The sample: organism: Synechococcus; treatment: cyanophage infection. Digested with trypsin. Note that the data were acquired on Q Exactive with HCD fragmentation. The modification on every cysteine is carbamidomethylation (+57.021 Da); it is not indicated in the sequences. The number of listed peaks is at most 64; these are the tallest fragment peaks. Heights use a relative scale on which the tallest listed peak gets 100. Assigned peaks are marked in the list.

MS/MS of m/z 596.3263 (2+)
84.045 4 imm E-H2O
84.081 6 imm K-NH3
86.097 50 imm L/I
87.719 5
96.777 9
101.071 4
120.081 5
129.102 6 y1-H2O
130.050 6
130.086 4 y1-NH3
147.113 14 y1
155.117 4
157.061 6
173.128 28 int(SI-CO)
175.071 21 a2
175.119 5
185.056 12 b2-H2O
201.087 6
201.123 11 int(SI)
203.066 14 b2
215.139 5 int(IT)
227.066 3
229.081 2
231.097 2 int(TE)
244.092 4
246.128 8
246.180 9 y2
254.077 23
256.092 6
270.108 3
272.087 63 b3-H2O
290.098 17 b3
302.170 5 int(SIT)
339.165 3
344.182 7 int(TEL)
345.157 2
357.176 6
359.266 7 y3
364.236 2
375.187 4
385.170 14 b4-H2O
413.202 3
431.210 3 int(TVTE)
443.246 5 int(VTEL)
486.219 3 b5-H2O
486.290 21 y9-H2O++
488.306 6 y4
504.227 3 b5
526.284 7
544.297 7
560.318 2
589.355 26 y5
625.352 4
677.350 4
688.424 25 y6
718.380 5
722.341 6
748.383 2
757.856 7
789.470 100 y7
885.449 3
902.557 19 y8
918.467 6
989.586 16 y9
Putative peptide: DSSITVTELVK
Confidence: 0.99
Other possibilities: -
PTMs: none | Calculated mass: 1190.6394 Da | Precursor error: -1.2 ppm | Bond coverage: 9 of 10 | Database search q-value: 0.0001 | Measured neutral mass: 1190.638 Da | Residues the ladder does not order: D1-S2